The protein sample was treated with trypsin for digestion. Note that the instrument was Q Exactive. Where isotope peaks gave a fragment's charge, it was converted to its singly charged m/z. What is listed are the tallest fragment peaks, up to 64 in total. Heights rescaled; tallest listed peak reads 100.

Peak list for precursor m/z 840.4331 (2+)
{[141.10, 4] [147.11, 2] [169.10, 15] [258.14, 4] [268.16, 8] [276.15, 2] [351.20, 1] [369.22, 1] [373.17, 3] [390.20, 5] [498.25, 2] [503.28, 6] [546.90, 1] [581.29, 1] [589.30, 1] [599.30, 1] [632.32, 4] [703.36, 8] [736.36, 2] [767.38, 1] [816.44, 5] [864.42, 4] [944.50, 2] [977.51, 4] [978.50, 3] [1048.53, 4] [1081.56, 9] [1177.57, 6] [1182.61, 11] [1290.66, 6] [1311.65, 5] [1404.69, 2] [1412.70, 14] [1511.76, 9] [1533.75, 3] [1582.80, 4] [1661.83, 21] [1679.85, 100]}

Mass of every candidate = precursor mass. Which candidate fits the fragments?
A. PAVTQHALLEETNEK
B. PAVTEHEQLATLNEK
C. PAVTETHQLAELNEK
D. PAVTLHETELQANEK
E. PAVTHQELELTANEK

Option C. Matching the b and y ions to the spectrum gives 14 for A, 19 for B, 29 for C, 16 for D and 14 for E.

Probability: 0.99
Peak labels: 141.10 -> a2, 147.11 -> y1, 169.10 -> b2, 258.14 -> y2-H2O, 268.16 -> b3, 276.15 -> y2, 351.20 -> b4-H2O, 369.22 -> b4, 373.17 -> y3-NH3, 390.20 -> y3, 498.25 -> b5, 503.28 -> y4, 581.29 -> b6-H2O, 589.30 -> b11 2+, 599.30 -> b6, 632.32 -> y5, 703.36 -> y6, 736.36 -> b7, 767.38 -> b14 2+, 816.44 -> y7, 864.42 -> b8, 944.50 -> y8, 977.51 -> b9, 1048.53 -> b10, 1081.56 -> y9, 1177.57 -> b11, 1182.61 -> y10, 1290.66 -> b12, 1311.65 -> y11, 1404.69 -> b13, 1412.70 -> y12, 1511.76 -> y13, 1533.75 -> b14, 1582.80 -> y14, 1679.85 -> p